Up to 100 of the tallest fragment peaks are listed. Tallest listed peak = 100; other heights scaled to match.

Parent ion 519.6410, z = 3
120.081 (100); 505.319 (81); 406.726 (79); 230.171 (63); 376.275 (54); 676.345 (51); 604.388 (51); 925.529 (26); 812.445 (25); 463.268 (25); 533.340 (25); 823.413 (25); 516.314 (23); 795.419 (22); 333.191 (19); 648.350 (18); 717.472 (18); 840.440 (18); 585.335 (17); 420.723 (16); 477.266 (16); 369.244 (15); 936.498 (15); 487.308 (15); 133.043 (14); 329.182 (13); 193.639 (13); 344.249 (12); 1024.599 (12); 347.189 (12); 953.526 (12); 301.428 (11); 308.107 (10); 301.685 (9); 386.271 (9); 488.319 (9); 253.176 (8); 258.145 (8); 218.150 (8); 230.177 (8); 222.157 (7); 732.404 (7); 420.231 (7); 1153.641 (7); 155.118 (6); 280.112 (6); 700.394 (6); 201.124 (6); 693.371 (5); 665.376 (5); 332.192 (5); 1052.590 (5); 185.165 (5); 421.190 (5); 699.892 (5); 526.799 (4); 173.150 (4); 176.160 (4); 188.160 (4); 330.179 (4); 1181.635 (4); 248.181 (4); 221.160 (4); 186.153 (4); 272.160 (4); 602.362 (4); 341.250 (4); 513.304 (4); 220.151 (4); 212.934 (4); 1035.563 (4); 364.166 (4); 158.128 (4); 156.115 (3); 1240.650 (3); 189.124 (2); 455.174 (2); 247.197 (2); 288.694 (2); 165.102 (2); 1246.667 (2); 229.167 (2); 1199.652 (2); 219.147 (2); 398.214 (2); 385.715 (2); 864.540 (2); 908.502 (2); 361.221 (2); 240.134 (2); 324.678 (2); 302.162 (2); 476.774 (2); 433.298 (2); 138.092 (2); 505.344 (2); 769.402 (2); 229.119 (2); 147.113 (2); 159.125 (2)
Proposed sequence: (tmt)-RFC(cam)FLVEK(tmt) (high)
Modified residues: a TMT 6/10/11-plex tag on the N-terminus, carbamidomethylation on C3 and a TMT 6/10/11-plex tag on K8 | Chemical formula: C67[13C]8H119N15[15N]2O16S | Calculated monoisotopic mass: 1555.8951 Da | Mass error: +3.9 ppm | Cleavages seen: 7 of 7 | Species: Mus musculus | Measured neutral mass: 1555.901 Da
Peaks accounted for: 120.081 (F immonium); 133.043 (C(cam) immonium); 193.639 (b1(2+)); 201.124 (int(VE-28)); 229.119 (int(VE)); 230.171 (intact tag); 280.112 (int(FC(cam)-28)); 308.107 (int(FC(cam))); 347.189 (b3(2+)); 376.275 (y1); 386.271 (b1); 420.723 (b4(2+)); 421.190 (int(C(cam)FL)); 455.174 (int(FC(cam)F)); 477.266 (b5(2+)); 487.308 (y2-18); 505.319 (y2); 505.344 (a2); 516.314 (b2-17); 526.799 (b6(2+)); 533.340 (b2); 604.388 (y3); 665.376 (a3); 676.345 (b3-17); 693.371 (b3); 717.472 (y4); 812.445 (a4); 823.413 (b4-17); 840.440 (b4); 864.540 (y5); 925.529 (a5); 936.498 (b5-17); 953.526 (b5); 1024.599 (a6); 1035.563 (b6-17); 1052.590 (b6); 1153.641 (a7); 1181.635 (b7)

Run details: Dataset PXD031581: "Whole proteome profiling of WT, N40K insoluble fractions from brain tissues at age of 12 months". Sample source (organism): Mus musculus. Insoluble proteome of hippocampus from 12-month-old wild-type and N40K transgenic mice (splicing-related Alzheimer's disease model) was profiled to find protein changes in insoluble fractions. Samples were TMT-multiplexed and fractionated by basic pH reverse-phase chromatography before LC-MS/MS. Conditions of this sample: run type: fraction series; material: hippocampus; time: 12 months of age; extract: RIPA-insoluble fraction (8 M urea, 2% SDS); tmt mix: wild type and N40K transgenic; fraction: 34. Peptides were generated by digestion with trypsin. The measurements used Q Exactive HF as the mass spectrometer and HCD for fragmentation.